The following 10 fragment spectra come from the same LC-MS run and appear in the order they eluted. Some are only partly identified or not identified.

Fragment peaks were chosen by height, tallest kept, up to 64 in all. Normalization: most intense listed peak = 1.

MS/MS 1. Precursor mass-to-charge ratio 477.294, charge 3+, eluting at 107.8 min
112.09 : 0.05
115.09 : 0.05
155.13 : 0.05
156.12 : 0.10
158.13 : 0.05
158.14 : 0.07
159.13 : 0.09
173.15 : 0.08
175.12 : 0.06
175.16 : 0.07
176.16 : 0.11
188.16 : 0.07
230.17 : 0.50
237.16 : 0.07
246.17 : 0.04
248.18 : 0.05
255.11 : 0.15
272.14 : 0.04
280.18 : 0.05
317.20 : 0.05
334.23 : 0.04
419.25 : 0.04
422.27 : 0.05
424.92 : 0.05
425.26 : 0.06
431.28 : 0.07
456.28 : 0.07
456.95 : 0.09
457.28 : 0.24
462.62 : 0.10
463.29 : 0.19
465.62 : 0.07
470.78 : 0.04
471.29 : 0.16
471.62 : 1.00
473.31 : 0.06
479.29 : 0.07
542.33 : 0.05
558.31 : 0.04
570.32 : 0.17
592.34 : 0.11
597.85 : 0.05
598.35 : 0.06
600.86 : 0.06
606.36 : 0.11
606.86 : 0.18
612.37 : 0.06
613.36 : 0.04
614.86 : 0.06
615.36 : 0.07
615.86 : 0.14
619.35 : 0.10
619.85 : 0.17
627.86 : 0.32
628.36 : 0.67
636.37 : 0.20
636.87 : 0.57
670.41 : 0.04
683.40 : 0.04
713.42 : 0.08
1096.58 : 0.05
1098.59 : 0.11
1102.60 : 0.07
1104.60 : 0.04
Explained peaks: 175.12 -> y_1; 272.14 -> y_2; 422.27 -> y_5 2+; 479.29 -> y_6 2+; 317.20 -> b_1; 473.31 -> b_2; 237.16 -> b_2 2+; 255.11 -> y_2-NH3; 612.37 -> y_3-NH3; 713.42 -> y_4-NH3; 470.78 -> y_6-NH3 2+; 456.28 -> b_2-NH3; 570.32 -> b_3-NH3; 683.40 -> b_4-NH3; 471.29 -> p-H2O 3+; 471.62 -> p-NH3 3+; 112.09 -> imm. R-NH3; 230.17 -> intact tag
Top hit: (tmt)-SRNLTK(tmt)D(-h2o)R
Est. probability: 90%

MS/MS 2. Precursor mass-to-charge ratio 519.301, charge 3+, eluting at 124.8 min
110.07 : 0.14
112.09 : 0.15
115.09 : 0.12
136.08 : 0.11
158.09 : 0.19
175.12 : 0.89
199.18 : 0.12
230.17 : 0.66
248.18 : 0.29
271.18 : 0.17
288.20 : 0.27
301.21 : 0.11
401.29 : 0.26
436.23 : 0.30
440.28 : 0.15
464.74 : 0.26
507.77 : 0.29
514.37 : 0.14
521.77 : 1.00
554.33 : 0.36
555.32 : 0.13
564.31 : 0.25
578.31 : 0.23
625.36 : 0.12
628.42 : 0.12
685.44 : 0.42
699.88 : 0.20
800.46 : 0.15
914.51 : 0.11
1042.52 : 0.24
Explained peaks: 175.12 -> y_1; 288.20 -> y_2; 401.29 -> y_3; 514.37 -> y_4; 628.42 -> y_5; 685.44 -> y_6; 800.46 -> y_7; 914.51 -> y_8; 301.21 -> b_1; 436.23 -> b_6 2+; 464.74 -> b_7 2+; 1042.52 -> b_8; 521.77 -> b_8 2+; 578.31 -> b_9 2+; 158.09 -> y_1-NH3; 271.18 -> y_2-NH3; 440.28 -> b_2-NH3; 554.33 -> b_3-NH3; 625.36 -> b_4-NH3; 112.09 -> imm. R-NH3; 230.17 -> intact tag
Top hit: (tmt)-ARNANN(deam)GNLLLR
Est. probability: 99%

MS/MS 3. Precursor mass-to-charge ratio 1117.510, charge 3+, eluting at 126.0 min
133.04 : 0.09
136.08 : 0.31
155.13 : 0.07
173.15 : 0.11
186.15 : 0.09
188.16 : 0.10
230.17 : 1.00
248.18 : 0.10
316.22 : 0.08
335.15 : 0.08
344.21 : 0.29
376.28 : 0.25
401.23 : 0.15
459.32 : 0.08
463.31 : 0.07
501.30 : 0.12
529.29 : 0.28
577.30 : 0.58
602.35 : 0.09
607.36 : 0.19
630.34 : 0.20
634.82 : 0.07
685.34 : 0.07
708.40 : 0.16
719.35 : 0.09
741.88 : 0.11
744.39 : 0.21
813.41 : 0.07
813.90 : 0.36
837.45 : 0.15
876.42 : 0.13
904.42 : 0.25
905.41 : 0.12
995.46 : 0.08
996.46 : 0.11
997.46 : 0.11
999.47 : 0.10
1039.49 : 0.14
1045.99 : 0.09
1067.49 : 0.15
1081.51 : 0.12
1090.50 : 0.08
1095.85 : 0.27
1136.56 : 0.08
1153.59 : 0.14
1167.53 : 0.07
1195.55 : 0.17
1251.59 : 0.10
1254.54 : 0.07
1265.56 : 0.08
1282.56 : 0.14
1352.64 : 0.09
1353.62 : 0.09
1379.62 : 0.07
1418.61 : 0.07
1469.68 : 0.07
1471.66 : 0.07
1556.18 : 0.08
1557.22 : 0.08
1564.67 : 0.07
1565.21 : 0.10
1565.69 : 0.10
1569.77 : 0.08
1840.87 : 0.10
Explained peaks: 376.28 -> y_1; 463.31 -> y_2; 607.36 -> y_4; 708.40 -> y_5; 837.45 -> y_6; 1153.59 -> y_8; 577.30 -> y_8 2+; 634.82 -> y_9 2+; 685.34 -> y_10 2+; 741.88 -> y_11 2+; 1569.77 -> y_12; 344.21 -> b_1; 401.23 -> b_2; 529.29 -> b_3; 630.34 -> b_4; 744.39 -> b_5; 904.42 -> b_6; 1067.49 -> b_7; 1195.55 -> b_8; 1282.56 -> b_9; 1136.56 -> y_8-NH3; 1251.59 -> y_9-NH3; 1352.64 -> y_10-NH3; 1265.56 -> b_9-NH3; 316.22 -> a_1; 501.30 -> a_3; 602.35 -> a_4; 876.42 -> a_6; 1039.49 -> a_7; 1095.85 -> p-CH4SO 3+; 133.04 -> imm. C(cam); 136.08 -> imm. Y; 230.17 -> intact tag
Top hit: (tmt)-NGQTNC(cam)YQSYSTM(ox)SITDC(cam)RETGSSK(tmt) selected as M+1
Est. probability: 99%

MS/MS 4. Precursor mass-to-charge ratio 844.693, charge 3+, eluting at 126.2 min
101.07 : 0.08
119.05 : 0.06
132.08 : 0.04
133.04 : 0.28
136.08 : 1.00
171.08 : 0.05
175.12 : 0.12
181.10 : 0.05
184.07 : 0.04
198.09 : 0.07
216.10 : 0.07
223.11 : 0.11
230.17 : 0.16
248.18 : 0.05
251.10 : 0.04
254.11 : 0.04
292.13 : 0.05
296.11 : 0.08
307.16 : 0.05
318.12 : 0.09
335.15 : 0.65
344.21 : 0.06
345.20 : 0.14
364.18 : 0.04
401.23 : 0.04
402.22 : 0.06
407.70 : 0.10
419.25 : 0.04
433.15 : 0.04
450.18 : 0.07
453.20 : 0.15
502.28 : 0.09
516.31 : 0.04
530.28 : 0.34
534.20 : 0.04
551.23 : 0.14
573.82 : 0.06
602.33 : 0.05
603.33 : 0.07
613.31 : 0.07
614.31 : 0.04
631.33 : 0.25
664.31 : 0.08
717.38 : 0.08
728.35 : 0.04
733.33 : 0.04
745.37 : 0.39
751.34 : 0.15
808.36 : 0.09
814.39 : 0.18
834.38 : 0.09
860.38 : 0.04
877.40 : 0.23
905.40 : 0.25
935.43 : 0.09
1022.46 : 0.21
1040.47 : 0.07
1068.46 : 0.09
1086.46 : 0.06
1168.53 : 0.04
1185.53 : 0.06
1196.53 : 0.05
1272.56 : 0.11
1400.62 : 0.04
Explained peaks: 175.12 -> y_1; 335.15 -> y_2; 450.18 -> y_3; 551.23 -> y_4; 664.31 -> y_5; 751.34 -> y_6; 1086.46 -> y_9; 345.20 -> b_1; 402.22 -> b_2; 530.28 -> b_3; 631.33 -> b_4; 745.37 -> b_5; 905.40 -> b_6; 1068.46 -> b_7; 1196.53 -> b_8; 318.12 -> y_2-NH3; 433.15 -> y_3-NH3; 534.20 -> y_4-NH3; 733.33 -> y_6-H2O; 834.38 -> y_7-CH4SO; 935.43 -> y_8-CH4SO; 1022.46 -> y_9-CH4SO; 1185.53 -> y_10-CH4SO; 1272.56 -> y_11-CH4SO; 1400.62 -> y_12-CH4SO; 613.31 -> b_4-H2O; 728.35 -> b_5-NH3; 502.28 -> a_3; 603.33 -> a_4; 717.38 -> a_5; 877.40 -> a_6; 1040.47 -> a_7; 1168.53 -> a_8; 198.09 -> internal-TN-H2O; 216.10 -> internal-TN; 223.11 -> internal-SY-CO; 251.10 -> internal-SY; 292.13 -> internal-YQ; 101.07 -> imm. Q; 133.04 -> imm. C(cam); 136.08 -> imm. Y; 230.17 -> intact tag
Top hit: (tmt)-N(deam)GQTNC(cam)YQSYSTM(ox)SITDC(cam)R
Est. probability: 95%

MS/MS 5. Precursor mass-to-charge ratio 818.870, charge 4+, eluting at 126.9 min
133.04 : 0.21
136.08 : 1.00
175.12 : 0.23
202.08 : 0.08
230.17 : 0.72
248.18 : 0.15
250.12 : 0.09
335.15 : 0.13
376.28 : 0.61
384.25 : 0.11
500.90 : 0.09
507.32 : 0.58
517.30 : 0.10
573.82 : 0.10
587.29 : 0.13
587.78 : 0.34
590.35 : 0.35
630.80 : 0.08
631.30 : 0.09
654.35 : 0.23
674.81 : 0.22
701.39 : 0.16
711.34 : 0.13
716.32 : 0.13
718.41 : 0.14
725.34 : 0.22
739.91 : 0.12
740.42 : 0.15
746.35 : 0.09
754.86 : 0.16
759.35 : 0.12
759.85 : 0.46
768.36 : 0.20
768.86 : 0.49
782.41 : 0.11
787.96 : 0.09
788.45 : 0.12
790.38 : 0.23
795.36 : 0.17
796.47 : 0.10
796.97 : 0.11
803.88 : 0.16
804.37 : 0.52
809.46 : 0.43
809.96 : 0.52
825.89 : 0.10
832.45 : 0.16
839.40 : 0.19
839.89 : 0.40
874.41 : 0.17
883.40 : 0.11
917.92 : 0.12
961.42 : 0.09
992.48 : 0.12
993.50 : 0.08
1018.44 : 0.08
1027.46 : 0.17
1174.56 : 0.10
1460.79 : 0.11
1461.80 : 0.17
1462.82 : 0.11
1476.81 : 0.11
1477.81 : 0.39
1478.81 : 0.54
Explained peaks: 376.28 -> y_1; 507.32 -> y_2; 654.35 -> y_3; 782.41 -> y_4; 1174.56 -> b_7; 587.78 -> b_7 2+; 631.30 -> b_8 2+; 674.81 -> b_9 2+; 725.34 -> b_10 2+; 768.86 -> b_11 2+; 804.37 -> b_12 2+; 839.89 -> b_13 2+; 883.40 -> b_14 2+; 1027.46 -> b_17 2+; 590.35 -> y_3-CH4SO; 718.41 -> y_4-CH4SO; 832.45 -> y_5-CH4SO; 716.32 -> b_10-H2O 2+; 759.85 -> b_11-H2O 2+; 795.36 -> b_12-H2O 2+; 874.41 -> b_14-H2O 2+; 917.92 -> b_15-H2O 2+; 961.42 -> b_16-H2O 2+; 1018.44 -> b_17-H2O 2+; 202.08 -> internal-SN; 133.04 -> imm. C(cam); 136.08 -> imm. Y; 230.17 -> intact tag
Top hit: (tmt)-FERQ(deam)HMDSSTSAASSSNYC(cam)NQM(ox)MK(tmt)
Est. probability: 90%

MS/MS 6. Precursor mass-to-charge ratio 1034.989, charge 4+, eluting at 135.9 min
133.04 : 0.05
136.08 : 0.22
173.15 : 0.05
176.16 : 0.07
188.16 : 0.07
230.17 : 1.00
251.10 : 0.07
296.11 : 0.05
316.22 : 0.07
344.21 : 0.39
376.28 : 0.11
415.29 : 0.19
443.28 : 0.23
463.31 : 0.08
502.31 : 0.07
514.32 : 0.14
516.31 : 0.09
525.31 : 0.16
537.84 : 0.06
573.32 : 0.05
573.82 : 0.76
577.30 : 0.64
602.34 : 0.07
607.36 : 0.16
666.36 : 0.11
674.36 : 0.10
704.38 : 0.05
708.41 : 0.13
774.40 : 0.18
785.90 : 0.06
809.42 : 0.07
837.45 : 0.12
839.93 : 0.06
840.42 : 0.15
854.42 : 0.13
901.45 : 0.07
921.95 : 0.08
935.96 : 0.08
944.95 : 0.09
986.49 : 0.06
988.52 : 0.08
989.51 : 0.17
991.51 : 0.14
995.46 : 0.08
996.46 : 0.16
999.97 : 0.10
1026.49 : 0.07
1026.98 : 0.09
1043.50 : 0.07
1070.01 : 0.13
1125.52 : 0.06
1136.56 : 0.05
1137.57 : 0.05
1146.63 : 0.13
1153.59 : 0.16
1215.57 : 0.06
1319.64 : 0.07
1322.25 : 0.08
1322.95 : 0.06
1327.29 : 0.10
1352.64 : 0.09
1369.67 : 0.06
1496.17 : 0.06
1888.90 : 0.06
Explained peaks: 376.28 -> y_1; 463.31 -> y_2; 607.36 -> y_4; 708.41 -> y_5; 837.45 -> y_6; 1153.59 -> y_8; 577.30 -> y_8 2+; 1369.67 -> y_10; 901.45 -> y_14 2+; 1888.90 -> y_15; 944.95 -> y_15 2+; 1026.49 -> y_16 2+; 1070.01 -> y_17 2+; 1215.57 -> y_19 2+; 344.21 -> b_1; 443.28 -> b_2; 514.32 -> b_3; 674.36 -> b_4; 516.31 -> b_5 2+; 1146.63 -> b_6; 573.82 -> b_6 2+; 602.34 -> b_7 2+; 666.36 -> b_8 2+; 1136.56 -> y_8-NH3; 1352.64 -> y_10-NH3; 935.96 -> y_15-H2O 2+; 1125.52 -> y_18-NH3 2+; 316.22 -> a_1; 415.29 -> a_2; 251.10 -> internal-SY; 133.04 -> imm. C(cam); 136.08 -> imm. Y; 230.17 -> intact tag; 1137.57 -> y_8-NH3 isotope
Top hit: (tmt)-NVAC(cam)K(tmt)N(deam)GQTNC(cam)YQSYSTMSITDC(cam)RETGSSK(tmt) selected as M+1
Est. probability: 90%

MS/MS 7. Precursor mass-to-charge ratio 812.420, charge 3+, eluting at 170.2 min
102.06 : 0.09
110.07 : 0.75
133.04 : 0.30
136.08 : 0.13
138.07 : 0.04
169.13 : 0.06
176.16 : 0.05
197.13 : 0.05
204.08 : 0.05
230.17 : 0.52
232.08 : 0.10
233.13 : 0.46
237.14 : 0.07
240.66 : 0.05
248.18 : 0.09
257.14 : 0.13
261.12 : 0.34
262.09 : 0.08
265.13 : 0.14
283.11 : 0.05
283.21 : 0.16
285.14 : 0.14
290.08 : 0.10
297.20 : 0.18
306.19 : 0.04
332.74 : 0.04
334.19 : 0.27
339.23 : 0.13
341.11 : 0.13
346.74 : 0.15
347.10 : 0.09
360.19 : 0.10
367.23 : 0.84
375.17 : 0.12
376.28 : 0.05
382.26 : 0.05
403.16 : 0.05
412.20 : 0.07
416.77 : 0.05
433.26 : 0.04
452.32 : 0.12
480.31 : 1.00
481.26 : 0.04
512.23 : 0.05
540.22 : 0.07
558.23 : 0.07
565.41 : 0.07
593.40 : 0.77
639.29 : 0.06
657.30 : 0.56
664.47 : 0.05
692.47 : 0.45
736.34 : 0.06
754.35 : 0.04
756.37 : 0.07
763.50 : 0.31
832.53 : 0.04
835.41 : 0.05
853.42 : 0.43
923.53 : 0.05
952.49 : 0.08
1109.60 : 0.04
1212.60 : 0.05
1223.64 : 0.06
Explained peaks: 657.30 -> y_6; 756.37 -> y_7; 853.42 -> y_8; 952.49 -> y_9; 1212.60 -> y_11; 367.23 -> b_1; 480.31 -> b_2; 240.66 -> b_2 2+; 593.40 -> b_3; 297.20 -> b_3 2+; 692.47 -> b_4; 346.74 -> b_4 2+; 763.50 -> b_5; 382.26 -> b_5 2+; 923.53 -> b_6; 1109.60 -> b_8; 1223.64 -> b_9; 639.29 -> y_6-H2O; 835.41 -> y_8-H2O; 339.23 -> a_1; 452.32 -> a_2; 565.41 -> a_3; 664.47 -> a_4; 169.13 -> internal-VP-CO; 197.13 -> internal-VP; 204.08 -> internal-AC(cam)-CO; 232.08 -> internal-AC(cam); 233.13 -> internal-PY-CO; 237.14 -> internal-VH; 257.14 -> internal-HF-CO; 261.12 -> internal-PY; 262.09 -> internal-C(cam)E-CO; 285.14 -> internal-HF; 290.08 -> internal-C(cam)E; 334.19 -> internal-PVH; 347.10 -> internal-C(cam)EG; 360.19 -> internal-PYV; 375.17 -> internal-NPY; 403.16 -> internal-FD(-h2o)AS; 433.26 -> internal-VPVH; 481.26 -> internal-PVHF; 102.06 -> imm. E; 110.07 -> imm. H; 133.04 -> imm. C(cam); 136.08 -> imm. Y; 230.17 -> intact tag
Top hit: (tmt)-HIIVAC(cam)EGNPYVPVHFD(-h2o)ASV
Est. probability: 65%
Not ruled out: (tmt)-HIIVAC(cam)EGNPYVPVHFDAS(-h2o)V (confidence 20%); something unlisted (confidence 15%)
Localization is not certain.

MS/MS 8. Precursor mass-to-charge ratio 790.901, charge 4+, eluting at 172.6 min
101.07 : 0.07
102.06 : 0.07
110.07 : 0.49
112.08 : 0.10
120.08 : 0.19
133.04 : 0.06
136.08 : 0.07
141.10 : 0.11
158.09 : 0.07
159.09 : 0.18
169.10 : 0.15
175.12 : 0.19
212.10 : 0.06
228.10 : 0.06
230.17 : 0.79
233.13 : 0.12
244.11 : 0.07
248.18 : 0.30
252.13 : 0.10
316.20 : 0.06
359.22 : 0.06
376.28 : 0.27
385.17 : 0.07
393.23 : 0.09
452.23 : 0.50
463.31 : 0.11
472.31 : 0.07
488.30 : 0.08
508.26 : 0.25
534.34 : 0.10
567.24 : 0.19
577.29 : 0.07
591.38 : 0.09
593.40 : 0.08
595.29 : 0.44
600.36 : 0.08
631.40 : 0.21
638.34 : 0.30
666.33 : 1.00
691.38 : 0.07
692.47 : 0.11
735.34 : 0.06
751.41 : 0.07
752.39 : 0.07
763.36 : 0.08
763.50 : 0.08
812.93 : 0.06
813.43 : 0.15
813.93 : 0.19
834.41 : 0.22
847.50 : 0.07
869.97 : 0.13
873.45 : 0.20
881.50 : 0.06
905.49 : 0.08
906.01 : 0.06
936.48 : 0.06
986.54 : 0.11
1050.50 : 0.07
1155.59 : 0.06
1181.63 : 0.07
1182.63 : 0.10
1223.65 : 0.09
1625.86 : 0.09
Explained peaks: 175.12 -> y_1; 452.23 -> y_3; 567.24 -> y_4; 1181.63 -> y_7; 691.38 -> y_9 2+; 812.93 -> y_11 2+; 393.23 -> b_1; 508.26 -> b_2; 595.29 -> b_3; 666.33 -> b_4; 834.41 -> b_6; 1050.50 -> b_8; 158.09 -> y_1-NH3; 1155.59 -> y_19-NH3 2+; 577.29 -> b_3-H2O; 638.34 -> a_4; 385.17 -> internal-PATD; 136.08 -> imm. Y; 159.09 -> imm. W; 230.17 -> intact tag
Top hit: (tmt)-YDSAPATDGSGTALGWTVAWK(tmt)N(deam)NYR
Est. probability: 98%

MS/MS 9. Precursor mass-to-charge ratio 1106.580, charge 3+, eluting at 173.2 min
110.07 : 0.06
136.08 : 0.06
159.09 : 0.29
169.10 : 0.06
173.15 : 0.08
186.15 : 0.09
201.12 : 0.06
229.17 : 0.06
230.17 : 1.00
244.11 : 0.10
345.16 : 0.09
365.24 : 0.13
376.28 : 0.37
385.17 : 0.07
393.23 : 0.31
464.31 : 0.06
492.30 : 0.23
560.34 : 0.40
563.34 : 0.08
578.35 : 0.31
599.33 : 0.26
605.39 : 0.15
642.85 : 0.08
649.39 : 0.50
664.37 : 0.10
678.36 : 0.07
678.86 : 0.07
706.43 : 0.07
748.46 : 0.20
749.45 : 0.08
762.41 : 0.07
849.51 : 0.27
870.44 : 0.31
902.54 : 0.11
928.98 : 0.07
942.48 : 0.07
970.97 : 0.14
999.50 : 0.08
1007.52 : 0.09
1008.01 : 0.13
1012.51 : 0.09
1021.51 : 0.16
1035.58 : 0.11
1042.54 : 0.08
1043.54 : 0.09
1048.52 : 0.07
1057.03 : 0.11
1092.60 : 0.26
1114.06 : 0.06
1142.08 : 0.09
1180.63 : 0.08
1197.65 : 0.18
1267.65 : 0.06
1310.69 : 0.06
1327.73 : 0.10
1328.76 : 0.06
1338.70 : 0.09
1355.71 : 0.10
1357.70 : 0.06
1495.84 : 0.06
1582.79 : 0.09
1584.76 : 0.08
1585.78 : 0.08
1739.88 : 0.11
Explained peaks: 376.28 -> y_1; 578.35 -> y_2; 649.39 -> y_3; 748.46 -> y_4; 849.51 -> y_5; 1035.58 -> y_6; 1092.60 -> y_7; 393.23 -> b_1; 492.30 -> b_2; 605.39 -> b_3; 706.43 -> b_4; 1197.65 -> b_8; 599.33 -> b_8 2+; 642.85 -> b_9 2+; 1355.71 -> b_10; 678.36 -> b_10 2+; 762.41 -> b_12 2+; 1739.88 -> b_14; 870.44 -> b_14 2+; 942.48 -> b_16 2+; 970.97 -> b_17 2+; 1021.51 -> b_18 2+; 1057.03 -> b_19 2+; 1142.08 -> b_21 2+; 560.34 -> y_2-H2O; 902.54 -> b_6-NH3; 1180.63 -> b_8-NH3; 1267.65 -> b_9-NH3; 1338.70 -> b_10-NH3; 1012.51 -> b_18-H2O 2+; 1048.52 -> b_19-NH3 2+; 365.24 -> a_1; 464.31 -> a_2; 1327.73 -> a_10; 169.10 -> internal-AP; 201.12 -> internal-TV; 244.11 -> internal-GW; 345.16 -> internal-GWT; 385.17 -> internal-PATD; 136.08 -> imm. Y; 159.09 -> imm. W; 230.17 -> intact tag; 678.86 -> b_10 2+ isotope
Top hit: (tmt)-YVLTGRYDSAPATDGSGTALGWTVAW(ox)K(tmt)
Est. probability: 90%

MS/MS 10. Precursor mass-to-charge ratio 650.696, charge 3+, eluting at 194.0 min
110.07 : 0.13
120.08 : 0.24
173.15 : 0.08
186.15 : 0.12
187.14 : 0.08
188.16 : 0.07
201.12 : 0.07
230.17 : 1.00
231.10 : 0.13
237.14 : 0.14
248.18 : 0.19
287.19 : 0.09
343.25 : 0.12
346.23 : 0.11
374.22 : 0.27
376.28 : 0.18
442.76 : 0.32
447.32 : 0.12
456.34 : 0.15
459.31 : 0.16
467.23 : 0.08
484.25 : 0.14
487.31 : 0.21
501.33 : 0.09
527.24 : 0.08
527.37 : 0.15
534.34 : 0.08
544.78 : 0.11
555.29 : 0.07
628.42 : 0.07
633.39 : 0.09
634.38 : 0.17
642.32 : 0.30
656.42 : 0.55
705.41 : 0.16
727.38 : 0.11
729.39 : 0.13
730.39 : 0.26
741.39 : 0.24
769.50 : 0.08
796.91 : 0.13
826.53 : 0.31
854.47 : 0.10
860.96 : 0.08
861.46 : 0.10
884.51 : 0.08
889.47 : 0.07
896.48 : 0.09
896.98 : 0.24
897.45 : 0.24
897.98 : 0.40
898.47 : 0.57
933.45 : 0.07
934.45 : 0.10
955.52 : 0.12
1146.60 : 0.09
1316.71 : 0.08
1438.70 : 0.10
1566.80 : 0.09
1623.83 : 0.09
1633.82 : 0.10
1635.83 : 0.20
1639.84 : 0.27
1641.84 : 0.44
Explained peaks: none made
Top hit: unidentified

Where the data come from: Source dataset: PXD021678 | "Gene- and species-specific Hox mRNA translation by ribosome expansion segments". The sample was taken from Mus musculus. Experimental condition: strain: C3H/10T1/2; material: cell lysate; extract: 4xS1m aptamer RNA pulldown, RNase A eluate. The protease used was trypsin. Spectra were acquired by HCD fragmentation; the instrument was LTQ Orbitrap Elite.